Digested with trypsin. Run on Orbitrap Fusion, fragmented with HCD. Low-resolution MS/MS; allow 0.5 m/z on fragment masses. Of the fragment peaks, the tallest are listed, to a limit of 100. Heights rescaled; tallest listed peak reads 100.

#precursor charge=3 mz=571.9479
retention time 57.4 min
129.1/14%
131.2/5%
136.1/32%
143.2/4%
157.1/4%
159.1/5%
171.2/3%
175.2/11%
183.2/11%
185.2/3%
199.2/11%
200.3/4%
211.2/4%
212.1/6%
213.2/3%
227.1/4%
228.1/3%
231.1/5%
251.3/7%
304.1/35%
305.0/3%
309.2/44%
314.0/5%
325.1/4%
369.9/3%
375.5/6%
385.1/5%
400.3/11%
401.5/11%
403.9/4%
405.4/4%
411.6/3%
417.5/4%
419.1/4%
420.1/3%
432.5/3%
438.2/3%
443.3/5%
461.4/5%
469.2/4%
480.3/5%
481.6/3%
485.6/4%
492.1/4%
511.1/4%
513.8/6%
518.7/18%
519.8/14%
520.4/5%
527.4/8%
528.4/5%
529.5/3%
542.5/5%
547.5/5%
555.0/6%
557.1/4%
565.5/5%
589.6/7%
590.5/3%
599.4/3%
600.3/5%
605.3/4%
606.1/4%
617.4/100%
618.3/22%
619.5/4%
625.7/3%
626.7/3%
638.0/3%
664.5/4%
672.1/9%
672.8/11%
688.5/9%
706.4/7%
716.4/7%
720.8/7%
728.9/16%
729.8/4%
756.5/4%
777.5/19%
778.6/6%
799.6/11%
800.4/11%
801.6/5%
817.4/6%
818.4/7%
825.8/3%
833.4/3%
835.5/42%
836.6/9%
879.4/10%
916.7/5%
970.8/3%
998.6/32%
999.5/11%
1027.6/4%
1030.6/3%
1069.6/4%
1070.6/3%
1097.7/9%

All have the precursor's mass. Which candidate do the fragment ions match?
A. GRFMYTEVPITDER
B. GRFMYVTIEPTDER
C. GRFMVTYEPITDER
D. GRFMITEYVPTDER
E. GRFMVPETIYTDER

Option D, GRFMITEYVPTDER.

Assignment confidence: 0.99
Explained peaks:
  136.1 imm Y
  175.2 y1
  304.1 y2
  309.2 y5^2+
  492.1 b4
  605.3 b5
  617.4 y5
  618.3 y5 iso1
  688.5 b6-H2O
  706.4 b6
  716.4 y6
  835.5 b7
  836.6 b7 iso1
  879.4 y7
  998.6 b8
  999.5 b8 iso1
  1097.7 b9